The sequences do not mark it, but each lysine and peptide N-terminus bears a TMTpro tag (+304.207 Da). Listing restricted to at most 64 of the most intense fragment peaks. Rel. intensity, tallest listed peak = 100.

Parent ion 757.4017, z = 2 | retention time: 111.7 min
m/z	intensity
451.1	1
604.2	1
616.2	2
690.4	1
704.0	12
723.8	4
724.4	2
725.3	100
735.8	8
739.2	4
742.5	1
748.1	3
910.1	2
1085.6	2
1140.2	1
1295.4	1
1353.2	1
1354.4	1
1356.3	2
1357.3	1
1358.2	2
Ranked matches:
- GIEFM(+15.99)LEQAR (prob. 90%)
Precursor mass error: -2.8 ppm
Matched intensity: 4%
Bond coverage: 1 of 9
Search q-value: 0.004
Neutral mass: 1512.789 Da
Order not fixed by the main ion series: G1-E3, F4-R10
Fragment matches: [(748.1, "parent-H2O++"), (910.1, "y7+"), (604.2, "b3+")]

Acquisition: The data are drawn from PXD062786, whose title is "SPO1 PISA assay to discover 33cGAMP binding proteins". Source organism: Bacillus phage SPO1. Sample conditions: material: phage-infected cell lysate; extract: soluble protein after heat treatment (PISA); multiplexed conditions: buffer control, 3′3′-cGAMP 200 µM, 3′3′-cGG 200 µM; heat gradient 48–58 °C. Digested with trypsin. The fragmentation method was CID, and the measurements were made on Orbitrap Eclipse. The fragment scans are low resolution (about ±0.5 m/z).